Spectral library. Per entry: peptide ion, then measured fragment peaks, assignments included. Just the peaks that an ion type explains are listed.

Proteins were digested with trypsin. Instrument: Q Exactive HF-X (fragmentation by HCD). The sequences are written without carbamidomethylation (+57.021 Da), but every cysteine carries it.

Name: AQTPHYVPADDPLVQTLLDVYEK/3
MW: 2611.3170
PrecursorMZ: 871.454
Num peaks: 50
101.07 9 Q immonium
129.10 10 y1-H2O
130.09 9 y1-NH3
147.11 20 y1
183.15 34 PL-CO internal
200.11 18 b2
211.15 34 PL internal
212.11 11 QT-H2O internal
228.14 17 VQ internal
230.12 11 QT internal
235.12 9 PH internal
258.15 13 y2-H2O
276.16 18 y2
284.13 17 b3-NH3
310.22 14 PLV internal
326.17 10 DPL internal
399.16 54 PADD internal
438.28 8 PLVQ internal
439.22 52 y3
496.21 17 PADDP internal
538.29 36 y4
545.80 16 y9-H2O^2
589.27 15 b11-H2O^2
598.28 29 b11^2
609.30 10 PADDPL internal
637.80 16 b12-H2O^2
646.81 70 b12^2
653.32 50 y5
694.34 8 b13-H2O^2
694.84 8 b13-NH3^2
698.34 22 b6
703.35 35 b13^2
709.41 13 y12^2
752.89 13 b14^2
766.41 72 y6
769.41 9 a7
779.39 15 b7-H2O
797.40 87 b7
879.49 45 y7
980.54 81 y8
1080.52 14 b10
1090.59 21 y9-H2O
1091.58 48 y9-NH3
1108.60 81 y9
1177.54 11 b11-H2O
1195.55 100 b11
1207.67 49 y10
1320.77 8 y11
1405.69 27 b13
1504.77 14 b14
Estimated probability: 90%

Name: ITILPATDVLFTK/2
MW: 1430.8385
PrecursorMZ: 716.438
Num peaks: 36
120.08 6 F immonium
129.10 4 y1-H2O
141.10 2 PA-CO internal
147.11 2 y1
169.10 3 PA internal
185.17 2 VL-CO internal
187.15 16 a2
197.13 21 b2-H2O
199.18 9 IL-CO internal
213.16 2 VL internal
215.14 36 b2
217.08 2 TD internal
227.18 4 IL internal
248.16 3 y2
270.15 2 PAT internal
310.22 100 b3-H2O
328.23 33 b3
385.18 8 PATD internal
395.23 5 y3
413.32 8 a4
441.31 6 b4
484.25 7 PATDV internal
487.28 2 y9-H2O^2
496.28 22 y9^2
508.32 8 y4
552.83 5 y10^2
597.33 9 PATDVL internal
607.39 6 y5
722.42 3 y6
823.47 6 y7
973.55 4 y9-H2O
991.56 95 y9
1104.64 13 y10
1217.73 7 y11
1318.77 2 y12
1319.78 2 y12 M+1
Estimated probability: 99%

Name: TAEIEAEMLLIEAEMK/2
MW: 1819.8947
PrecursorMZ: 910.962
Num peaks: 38
102.06 8 E immonium
129.10 6 y1-H2O
145.10 29 a2
147.12 12 y1
173.09 63 b2
201.09 15 AE internal
215.14 16 EI-CO internal
225.13 6 EI-H2O internal
243.14 17 EI internal
278.16 14 y2
284.13 9 b3-H2O
302.14 100 b3
314.18 10 AEI internal
330.13 6 EAE internal
387.23 11 a4
389.19 7 y3-H2O
397.21 6 b4-H2O
407.20 8 y3
415.22 17 b4
443.22 7 AEIE internal
478.24 22 y4
526.26 6 b5-H2O
544.27 9 b5
597.30 7 b6-H2O
607.28 32 y5
615.31 6 b6
720.37 31 y6
726.34 6 b7-H2O
744.35 7 b7
833.45 33 y7
875.39 7 b8
946.54 26 y8
988.48 6 b9
1077.58 28 y9
1206.62 29 y10
1277.66 43 y11
1406.71 41 y12
1519.80 13 y13
Estimated probability: 90%

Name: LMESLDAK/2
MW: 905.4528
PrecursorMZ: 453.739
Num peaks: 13
102.06 35 E immonium
104.05 79 M immonium
129.10 100 y1-H2O
130.09 36 y1-NH3
147.11 65 y1
217.14 97 a2
218.15 43 y2
245.14 18 b2
333.18 41 y3
533.30 31 y5
644.33 24 y6-H2O
662.34 90 y6
793.39 51 y7
Estimated probability: 99%

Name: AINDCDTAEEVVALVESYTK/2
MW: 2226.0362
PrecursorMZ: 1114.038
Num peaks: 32
129.10 8 y1-H2O
147.11 16 y1
157.14 49 a2
185.13 47 b2
228.14 76 IN internal
230.08 20 ND internal
248.16 12 y2
276.07 11 DC internal
299.18 23 b3
390.11 16 NDC internal
411.23 21 y3
414.20 26 b4
498.26 52 y4
505.14 23 NDCD internal
557.21 9 b5-NH3
574.23 13 b5
627.31 76 y5
689.26 11 b6
726.38 81 y6
790.32 18 b7
839.46 44 y7
861.35 9 b8
910.50 100 y8
990.38 10 b9
1009.57 82 y9
1108.64 41 y10
1237.69 53 y11
1366.74 63 y12
1437.76 65 y13
1538.80 32 y14
1653.82 24 y15
1813.86 11 y16
Estimated probability: 99%